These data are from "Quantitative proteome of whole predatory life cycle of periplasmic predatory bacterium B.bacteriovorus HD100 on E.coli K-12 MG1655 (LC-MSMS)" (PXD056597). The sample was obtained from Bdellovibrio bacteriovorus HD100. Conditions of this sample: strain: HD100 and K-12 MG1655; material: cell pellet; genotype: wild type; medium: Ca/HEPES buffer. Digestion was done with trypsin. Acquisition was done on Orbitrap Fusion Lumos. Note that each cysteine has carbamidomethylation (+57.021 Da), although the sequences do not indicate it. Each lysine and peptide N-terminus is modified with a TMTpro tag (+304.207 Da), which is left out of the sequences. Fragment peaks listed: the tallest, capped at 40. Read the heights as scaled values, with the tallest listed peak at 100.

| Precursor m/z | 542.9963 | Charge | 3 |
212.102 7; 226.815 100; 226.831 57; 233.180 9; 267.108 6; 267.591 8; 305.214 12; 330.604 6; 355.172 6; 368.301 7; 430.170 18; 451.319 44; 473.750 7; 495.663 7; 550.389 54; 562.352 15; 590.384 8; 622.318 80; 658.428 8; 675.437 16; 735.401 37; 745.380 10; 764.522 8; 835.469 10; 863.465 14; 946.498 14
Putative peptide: AMDLQTIVK (prob. 99%)
Modified residues: only the fixed ones
Elemental formula: C60[13C]14H129N13[15N]4O20S
Calculated mass: 1625.9672 Da
Mass error: -0.1 ppm
Matched intensity: 48%
Species: Bdellovibrio bacteriovorus
Neutral mass: 1625.967 Da
Order taken from the database: A1-D3, T6-I7
Fragment annotation: b3 = 622.318, y2 = 550.389, y1 = 451.319, b4 = 735.401, b5 = 863.465, b6-18 = 946.498, tag ion = 305.214, a5 = 835.469, y4 = 764.522